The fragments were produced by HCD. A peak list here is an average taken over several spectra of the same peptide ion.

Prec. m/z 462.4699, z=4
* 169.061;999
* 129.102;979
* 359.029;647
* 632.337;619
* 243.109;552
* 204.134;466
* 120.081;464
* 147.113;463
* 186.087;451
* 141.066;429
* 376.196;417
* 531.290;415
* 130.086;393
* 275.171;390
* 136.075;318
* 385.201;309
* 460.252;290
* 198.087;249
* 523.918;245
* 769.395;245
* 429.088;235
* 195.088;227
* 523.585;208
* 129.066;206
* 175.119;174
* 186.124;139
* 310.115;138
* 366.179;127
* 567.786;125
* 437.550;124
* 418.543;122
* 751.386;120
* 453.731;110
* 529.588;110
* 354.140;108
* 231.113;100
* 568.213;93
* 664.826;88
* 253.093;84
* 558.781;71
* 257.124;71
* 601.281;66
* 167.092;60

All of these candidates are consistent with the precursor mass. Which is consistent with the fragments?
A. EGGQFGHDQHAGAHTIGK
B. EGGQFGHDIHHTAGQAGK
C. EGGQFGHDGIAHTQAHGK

Answer: B (EGGQFGHDIHHTAGQAGK). Count of matched b and y ions: 4 for A, 11 for B and 4 for C.

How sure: very high, 99%
Interpreted peaks:
y1	147.113
y2	204.134
y3	275.171
y5	460.252
y6	531.290
y7	632.337
y8	769.395
y8++	385.201
y9++	453.731
y11++	567.786
y13++	664.826
y1-H2O	129.102
y1-NH3	130.086
y2-H2O	186.124
y8-H2O	751.386
y8-H2O++	376.196
y11-H2O++	558.781
b2-H2O	169.061
b4-H2O	354.140
internal-AG	129.066
internal-GH-CO	167.092
internal-GQ	186.087
internal-GH	195.088
internal-GGQ	243.109
internal-HD	253.093
internal-AGQ	257.124
internal-GHD	310.115
internal-HDI	366.179
imm(F)	120.081